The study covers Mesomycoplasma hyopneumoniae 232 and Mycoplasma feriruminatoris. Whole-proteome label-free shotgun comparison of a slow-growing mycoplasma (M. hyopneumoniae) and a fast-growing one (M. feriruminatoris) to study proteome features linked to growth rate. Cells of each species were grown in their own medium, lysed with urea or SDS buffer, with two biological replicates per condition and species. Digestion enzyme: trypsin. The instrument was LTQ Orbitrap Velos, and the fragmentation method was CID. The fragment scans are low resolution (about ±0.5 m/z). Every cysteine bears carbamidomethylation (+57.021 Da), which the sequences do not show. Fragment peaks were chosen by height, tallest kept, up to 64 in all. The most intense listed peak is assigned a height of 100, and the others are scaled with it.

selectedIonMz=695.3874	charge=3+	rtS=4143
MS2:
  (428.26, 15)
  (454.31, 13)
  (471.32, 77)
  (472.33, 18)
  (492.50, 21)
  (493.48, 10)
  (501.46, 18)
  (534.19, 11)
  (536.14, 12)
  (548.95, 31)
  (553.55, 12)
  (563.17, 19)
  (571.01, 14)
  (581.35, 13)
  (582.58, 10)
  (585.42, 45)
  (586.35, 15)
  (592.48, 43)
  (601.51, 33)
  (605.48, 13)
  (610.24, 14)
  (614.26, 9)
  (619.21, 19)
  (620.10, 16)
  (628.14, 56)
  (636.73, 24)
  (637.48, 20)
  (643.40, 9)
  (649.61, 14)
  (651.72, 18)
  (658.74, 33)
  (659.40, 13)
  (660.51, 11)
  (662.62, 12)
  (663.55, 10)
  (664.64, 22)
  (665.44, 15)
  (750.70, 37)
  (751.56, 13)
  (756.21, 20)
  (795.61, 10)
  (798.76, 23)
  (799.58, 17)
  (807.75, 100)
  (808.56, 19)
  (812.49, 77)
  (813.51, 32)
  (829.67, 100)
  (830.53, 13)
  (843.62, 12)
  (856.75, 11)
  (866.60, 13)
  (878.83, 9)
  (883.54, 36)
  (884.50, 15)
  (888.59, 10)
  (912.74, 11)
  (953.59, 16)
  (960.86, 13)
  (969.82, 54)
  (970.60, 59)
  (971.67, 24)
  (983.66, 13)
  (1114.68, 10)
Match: YQNKPVIASISALNNPNLK (prob. 0.50); YQNKPVLASISALNNPNLK (prob. 0.50)
Measured neutral mass: 2083.140 Da
What each peak is (best match): [(454.31, "y4-NH3"), (471.32, "y4"), (472.33, "y4 13C"), (501.46, "b9++"), (548.95, "b10-H2O++"), (585.42, "y5"), (586.35, "y5 13C"), (601.51, "b11++"), (750.70, "b14++"), (807.75, "b15++"), (812.49, "y7"), (813.51, "y7 13C"), (883.54, "y8"), (884.50, "y8 13C"), (969.82, "b18++"), (970.60, "y9"), (971.67, "y9 13C"), (1114.68, "b10")]